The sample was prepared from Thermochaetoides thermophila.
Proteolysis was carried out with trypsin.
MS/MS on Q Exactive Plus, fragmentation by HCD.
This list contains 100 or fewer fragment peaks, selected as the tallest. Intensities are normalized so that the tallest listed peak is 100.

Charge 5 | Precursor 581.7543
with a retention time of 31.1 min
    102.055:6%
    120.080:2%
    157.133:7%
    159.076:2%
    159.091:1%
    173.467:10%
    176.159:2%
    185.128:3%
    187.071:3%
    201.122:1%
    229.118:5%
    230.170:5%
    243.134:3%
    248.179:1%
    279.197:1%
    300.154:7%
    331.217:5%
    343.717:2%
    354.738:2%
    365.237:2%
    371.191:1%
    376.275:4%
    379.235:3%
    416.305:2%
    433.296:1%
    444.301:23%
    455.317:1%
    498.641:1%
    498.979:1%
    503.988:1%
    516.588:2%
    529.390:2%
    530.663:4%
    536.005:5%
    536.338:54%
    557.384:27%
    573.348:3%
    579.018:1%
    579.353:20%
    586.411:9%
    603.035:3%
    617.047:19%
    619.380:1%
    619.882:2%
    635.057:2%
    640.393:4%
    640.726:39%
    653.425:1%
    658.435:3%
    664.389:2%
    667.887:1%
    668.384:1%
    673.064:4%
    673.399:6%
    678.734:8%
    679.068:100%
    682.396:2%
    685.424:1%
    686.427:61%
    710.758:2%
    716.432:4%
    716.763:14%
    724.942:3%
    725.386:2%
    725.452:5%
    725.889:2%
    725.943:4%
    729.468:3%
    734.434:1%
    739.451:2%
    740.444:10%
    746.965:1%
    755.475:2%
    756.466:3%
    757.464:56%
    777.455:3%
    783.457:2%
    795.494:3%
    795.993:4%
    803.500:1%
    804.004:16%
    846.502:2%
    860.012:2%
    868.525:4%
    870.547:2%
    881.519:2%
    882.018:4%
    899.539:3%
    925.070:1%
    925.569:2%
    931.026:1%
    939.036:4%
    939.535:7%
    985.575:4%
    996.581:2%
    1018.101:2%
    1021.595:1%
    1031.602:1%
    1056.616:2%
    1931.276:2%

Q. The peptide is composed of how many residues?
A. Peptide length = 20 residues.

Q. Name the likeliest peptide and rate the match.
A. [+229.1629]-TLLEAIDAIEPPK[+229.1629]RPTDK[+229.1629]PL, 0.99

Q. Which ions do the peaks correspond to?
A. 679.068 y(14)(3+) | 686.427 b(4) | 757.464 b(5) | 536.338 y(10)(3+) | 640.726 y(13)(3+) | 557.384 b(3) | 444.301 b(2) | 579.353 y(11)(3+) | 617.047 y(12)(3+) | 804.004 y(10)(2+) | 716.763 y(15)(3+) | 740.444 y(16)(3+) | 586.411 y(3) | 300.154 int. AID | 157.133 int. AI-CO | 102.055 imm. E | 230.170 intact tag | 229.118 int. ID | 331.217 b(1) | 868.525 y(11)(2+) | 795.993 y(10)-NH3(2+) 13C | 985.575 b(7) | 658.435 a(4) | 795.494 y(10)-NH3(2+) | 729.468 a(5) | 185.128 int. AI | 187.071 int. DA | 243.134 int. LE | 899.539 y(6) | 870.547 b(6) | 739.451 b(5)-H2O | 529.390 a(3) | 783.457 y(17)(3+) | 1056.616 b(8) | 925.569 y(12)(2+) 13C | 755.475 y(9)(2+) | 1018.101 y(14)(2+) | 416.305 a(2) | 860.012 y(11)-NH3(2+) | 159.076 int. DA-CO | 881.519 y(6)-H2O | 503.988 y(9)(3+) | 371.191 int. AIDA | 746.965 y(9)-NH3(2+) | 925.070 y(12)(2+) | 455.317 int. PK[+229.1629] | 201.122 int. ID-CO

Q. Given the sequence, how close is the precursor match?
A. Calculated m/z: 581.7534; error: +1.6 ppm.